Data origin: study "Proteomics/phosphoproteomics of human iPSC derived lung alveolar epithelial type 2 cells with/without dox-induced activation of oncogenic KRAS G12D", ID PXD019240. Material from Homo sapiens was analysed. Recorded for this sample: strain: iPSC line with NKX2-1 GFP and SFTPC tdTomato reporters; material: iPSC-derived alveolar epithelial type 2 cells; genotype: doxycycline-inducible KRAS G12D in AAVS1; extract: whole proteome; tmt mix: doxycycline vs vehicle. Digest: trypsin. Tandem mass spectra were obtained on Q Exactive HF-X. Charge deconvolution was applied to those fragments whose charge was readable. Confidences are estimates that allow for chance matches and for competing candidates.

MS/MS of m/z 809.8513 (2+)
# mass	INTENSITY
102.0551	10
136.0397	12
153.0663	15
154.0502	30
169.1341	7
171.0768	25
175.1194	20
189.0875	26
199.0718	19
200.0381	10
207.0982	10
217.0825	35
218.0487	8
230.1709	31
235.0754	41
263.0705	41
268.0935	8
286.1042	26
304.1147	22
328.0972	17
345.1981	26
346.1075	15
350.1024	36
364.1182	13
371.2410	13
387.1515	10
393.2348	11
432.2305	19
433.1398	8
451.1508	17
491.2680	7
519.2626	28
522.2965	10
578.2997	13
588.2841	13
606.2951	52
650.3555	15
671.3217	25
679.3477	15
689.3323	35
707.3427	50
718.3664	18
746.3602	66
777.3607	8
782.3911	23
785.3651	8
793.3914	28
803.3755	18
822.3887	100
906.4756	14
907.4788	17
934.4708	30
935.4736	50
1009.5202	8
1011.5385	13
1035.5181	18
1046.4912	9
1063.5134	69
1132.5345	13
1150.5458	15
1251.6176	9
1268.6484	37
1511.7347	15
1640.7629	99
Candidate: [+229.1629]-DSSSTNLESM[+15.9949]DTS
ID confidence: 99%
Other contenders: -
Calculated monoisotopic mass: 1617.6879 Da; Precursor error: +0.1 ppm; Matched intensity: 41%; Cleavages seen: 9 of 12; From protein: Cullin-associated NEDD8-dissociated protein 1 (CAND1, Q86VP6); Organism: Homo sapiens; Neutral mass: 1617.688 Da; Order not shown by the fragments: N6-L7, M10-D11, T12-S13
Fragment matches:
- 1063.5134: b8
- 606.2951: b4
- 707.3427: b5
- 350.1024: int. SM[+15.9949]D
- 689.3323: b5-H2O
- 230.1709: whole tag
- 934.4708: b7
- 519.2626: b3
- 189.0875: y2-H2O
- 345.1981: b1
- 304.1147: y3-H2O
- 432.2305: b2
- 803.3755: b6-H2O
- 1035.5181: a8
- 451.1508: y4-H2O
- 679.3477: a5
- 346.1075: int. ESM[+15.9949]-H2O
- 1150.5458: b9
- 906.4756: a7
- 578.2997: a4
- 1132.5345: b9-H2O
- 364.1182: int. ESM[+15.9949]
- 588.2841: b4-H2O
- 102.0551: imm. E
- 207.0982: y2
- 1046.4912: b8-NH3
- 491.2680: a3